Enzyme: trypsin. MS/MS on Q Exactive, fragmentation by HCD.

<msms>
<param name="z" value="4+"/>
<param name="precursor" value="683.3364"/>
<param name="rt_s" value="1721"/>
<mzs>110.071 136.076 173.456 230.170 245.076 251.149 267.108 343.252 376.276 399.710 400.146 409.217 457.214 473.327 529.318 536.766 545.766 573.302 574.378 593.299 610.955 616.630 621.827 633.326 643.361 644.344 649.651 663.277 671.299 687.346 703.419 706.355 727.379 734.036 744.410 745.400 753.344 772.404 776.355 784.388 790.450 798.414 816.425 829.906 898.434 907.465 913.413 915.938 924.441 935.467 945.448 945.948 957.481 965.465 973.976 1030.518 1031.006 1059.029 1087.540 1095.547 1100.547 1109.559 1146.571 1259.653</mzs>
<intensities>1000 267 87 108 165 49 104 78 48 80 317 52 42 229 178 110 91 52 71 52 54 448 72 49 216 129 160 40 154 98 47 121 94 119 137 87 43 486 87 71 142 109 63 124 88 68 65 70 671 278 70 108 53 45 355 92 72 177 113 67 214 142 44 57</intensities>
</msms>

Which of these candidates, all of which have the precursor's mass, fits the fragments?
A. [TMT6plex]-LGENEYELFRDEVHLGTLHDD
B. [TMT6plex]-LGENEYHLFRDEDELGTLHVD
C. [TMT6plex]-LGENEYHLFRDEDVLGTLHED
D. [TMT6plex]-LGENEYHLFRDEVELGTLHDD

Final answer: C, [TMT6plex]-LGENEYHLFRDEDVLGTLHED.

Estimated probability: 0.99
Identified fragments:
imm. H: 110.071
imm. Y: 136.076
whole tag: 230.170
y2-18: 245.076
internal HL: 251.149
internal HE: 267.108
b1: 343.252
y3: 400.146
internal GTLH: 409.217
b3: 529.318
b7(2+): 536.766
b13(3+): 616.630
b4: 643.361
b14(3+): 649.651
y6: 671.299
b15(3+): 687.346
b16(3+): 706.355
a5: 744.410
b5: 772.404
y7: 784.388
y14(2+): 829.906
y15(2+): 898.434
b13(2+): 924.441
b6: 935.467
b14-17(2+): 965.465
b14(2+): 973.976
b15(2+): 1030.518
b16(2+): 1059.029
b17-18(2+): 1100.547
b17(2+): 1109.559